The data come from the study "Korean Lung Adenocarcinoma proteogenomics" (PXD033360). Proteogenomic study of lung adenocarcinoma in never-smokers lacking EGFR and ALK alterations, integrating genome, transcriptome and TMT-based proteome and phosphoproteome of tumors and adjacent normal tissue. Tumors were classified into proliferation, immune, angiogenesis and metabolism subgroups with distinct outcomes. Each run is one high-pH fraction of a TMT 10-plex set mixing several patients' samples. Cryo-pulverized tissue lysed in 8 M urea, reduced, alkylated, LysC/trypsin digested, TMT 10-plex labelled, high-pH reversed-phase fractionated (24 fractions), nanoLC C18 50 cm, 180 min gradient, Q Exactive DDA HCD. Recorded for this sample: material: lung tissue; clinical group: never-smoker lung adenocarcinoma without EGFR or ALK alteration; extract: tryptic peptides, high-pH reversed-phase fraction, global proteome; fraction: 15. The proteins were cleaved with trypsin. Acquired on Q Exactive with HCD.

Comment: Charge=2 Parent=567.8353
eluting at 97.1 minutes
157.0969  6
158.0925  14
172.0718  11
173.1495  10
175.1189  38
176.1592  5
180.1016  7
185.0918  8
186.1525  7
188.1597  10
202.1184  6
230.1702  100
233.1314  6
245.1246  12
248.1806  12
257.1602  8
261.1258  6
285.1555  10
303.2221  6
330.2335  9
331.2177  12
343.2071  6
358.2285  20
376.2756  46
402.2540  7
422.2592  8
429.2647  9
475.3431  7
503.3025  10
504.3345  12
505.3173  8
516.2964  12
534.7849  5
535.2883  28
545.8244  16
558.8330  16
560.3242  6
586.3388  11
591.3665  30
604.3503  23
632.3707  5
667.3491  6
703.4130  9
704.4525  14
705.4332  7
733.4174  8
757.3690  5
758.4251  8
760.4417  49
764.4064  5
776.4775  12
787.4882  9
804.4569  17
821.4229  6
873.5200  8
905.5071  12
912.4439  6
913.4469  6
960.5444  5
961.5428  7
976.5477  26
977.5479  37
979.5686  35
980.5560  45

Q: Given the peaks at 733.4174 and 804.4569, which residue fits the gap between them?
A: Between the peaks lies a gap of 71.0395, matching alanine (A), for which the residue mass is 71.0371.

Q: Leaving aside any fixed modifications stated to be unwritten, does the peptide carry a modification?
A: Yes, the peptide is modified: a TMT 6/10/11-plex tag on the N-terminus.

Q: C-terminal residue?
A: The residue is arginine (R).

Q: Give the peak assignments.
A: 230.1702: intact tag, 760.4417: b6+, 175.1189: y1+, 604.3503: b4+, 804.4569: y8+, 558.8330: precursor-H2O++, 158.0925: y1-NH3+, 331.2177: b1+, 245.1246: y2-NH3+, 586.3388: b4-H2O+, 503.3025: b3+, 703.4130: b5+, 873.5200: b7+, 257.1602: y5-H2O++, 733.4174: y7+, 402.2540: b2+, 303.2221: a1+, 632.3707: y6+

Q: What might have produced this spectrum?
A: [TMT6plex]-TATTVGISR, firm